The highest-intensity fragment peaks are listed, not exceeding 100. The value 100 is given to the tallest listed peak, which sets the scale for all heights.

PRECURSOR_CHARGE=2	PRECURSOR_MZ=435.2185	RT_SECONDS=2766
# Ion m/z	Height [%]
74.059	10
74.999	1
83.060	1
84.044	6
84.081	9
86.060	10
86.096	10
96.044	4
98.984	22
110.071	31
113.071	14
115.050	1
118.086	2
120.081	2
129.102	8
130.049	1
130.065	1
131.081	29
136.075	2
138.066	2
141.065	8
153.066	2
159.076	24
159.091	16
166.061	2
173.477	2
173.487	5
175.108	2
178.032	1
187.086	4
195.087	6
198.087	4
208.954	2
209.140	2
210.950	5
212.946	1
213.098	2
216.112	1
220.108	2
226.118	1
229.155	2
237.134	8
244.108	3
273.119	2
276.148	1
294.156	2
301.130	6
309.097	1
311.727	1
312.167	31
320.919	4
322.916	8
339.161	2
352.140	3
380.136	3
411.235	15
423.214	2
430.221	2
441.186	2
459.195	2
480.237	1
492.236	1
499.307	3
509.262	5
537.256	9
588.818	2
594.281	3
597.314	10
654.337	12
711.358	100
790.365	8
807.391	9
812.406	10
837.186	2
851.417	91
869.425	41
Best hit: GTGGWVHGV
Match confidence: 0.99
PTMs: none | Calculated monoisotopic mass: 868.4192 Da | Precursor error: +3.8 ppm | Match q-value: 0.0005 | Measured neutral mass: 868.422 Da
Peak labels: 74.059 immonium T, 110.071 immonium H, 115.050 internal-GG, 118.086 y1, 131.081 a2, 141.065 b2-H2O, 159.076 b2, 159.091 immonium W, 175.108 y2, 195.087 internal-HG, 198.087 b3-H2O, 209.140 internal-VH-CO, 216.112 internal-GW-CO, 237.134 internal-VH, 244.108 internal-GW, 273.119 b4, 294.156 y3-H2O, 301.130 internal-GGW, 312.167 y3, 339.161 b7-H2O^2, 411.235 y4, 423.214 internal-WVH, 441.186 b5-H2O, 459.195 b5, 480.237 internal-GWVH, 597.314 y5, 654.337 y6, 711.358 y7, 812.406 y8, 869.425 parent

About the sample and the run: The sample derives from Homo sapiens. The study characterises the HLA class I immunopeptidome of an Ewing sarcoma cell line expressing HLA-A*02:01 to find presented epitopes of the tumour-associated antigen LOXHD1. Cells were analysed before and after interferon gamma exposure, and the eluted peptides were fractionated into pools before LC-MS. Experimental condition: run type: fraction series; strain: SK-N-MC expressing HLA-A*02:01; material: cells; health: Ewing sarcoma; treatment: untreated; extract: HLA class I peptides (bb7.2 immunoprecipitation); fraction: 8. No protease step here; the peptides were measured undigested. The data come from Orbitrap Fusion.